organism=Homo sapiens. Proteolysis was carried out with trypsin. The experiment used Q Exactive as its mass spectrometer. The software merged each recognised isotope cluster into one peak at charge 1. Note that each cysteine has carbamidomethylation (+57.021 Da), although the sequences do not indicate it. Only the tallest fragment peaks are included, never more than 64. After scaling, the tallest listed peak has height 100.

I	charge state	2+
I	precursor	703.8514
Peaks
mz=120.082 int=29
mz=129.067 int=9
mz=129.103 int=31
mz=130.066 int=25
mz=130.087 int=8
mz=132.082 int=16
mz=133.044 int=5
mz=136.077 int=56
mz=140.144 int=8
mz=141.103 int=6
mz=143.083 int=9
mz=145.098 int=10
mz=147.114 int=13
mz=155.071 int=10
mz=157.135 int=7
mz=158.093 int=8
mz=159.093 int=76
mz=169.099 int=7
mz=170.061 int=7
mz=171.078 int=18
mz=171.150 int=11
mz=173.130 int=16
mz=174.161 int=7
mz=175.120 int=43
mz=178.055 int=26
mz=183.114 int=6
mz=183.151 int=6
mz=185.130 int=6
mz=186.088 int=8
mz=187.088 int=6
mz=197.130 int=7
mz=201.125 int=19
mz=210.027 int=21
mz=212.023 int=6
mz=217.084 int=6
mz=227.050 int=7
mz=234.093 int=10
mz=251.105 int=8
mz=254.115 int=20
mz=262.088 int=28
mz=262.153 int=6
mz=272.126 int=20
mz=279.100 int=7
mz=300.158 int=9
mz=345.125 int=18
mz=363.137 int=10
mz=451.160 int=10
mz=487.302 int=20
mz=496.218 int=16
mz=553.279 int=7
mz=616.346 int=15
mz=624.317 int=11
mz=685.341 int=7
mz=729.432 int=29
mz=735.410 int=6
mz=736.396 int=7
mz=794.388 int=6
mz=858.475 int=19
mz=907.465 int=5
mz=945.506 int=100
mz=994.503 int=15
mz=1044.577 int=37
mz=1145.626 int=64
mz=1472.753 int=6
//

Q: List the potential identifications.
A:
#1 TCTVSELEAQLR | 0.99

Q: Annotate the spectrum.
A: y1 = 175.120; y4 = 487.302; y5 = 616.346; y6 = 729.432; y7 = 858.475; y8 = 945.506; y9 = 1044.577; y10 = 1145.626; b2 = 262.088; b3 = 363.137; y1-NH3 = 158.093; b3-H2O = 345.125; a2 = 234.093; imm C(cam) = 133.044

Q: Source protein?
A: Golgin subfamily A member 4 (GOLGA4, Q13439), residues 1268 to 1279.

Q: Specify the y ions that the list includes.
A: y1, y4, y5, y6, y7, y8, y9 and y10.

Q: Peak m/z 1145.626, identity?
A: m/z 1145.626 is labelled y10, which refers to the last 10 residues (TVSELEAQLR), charge 1+.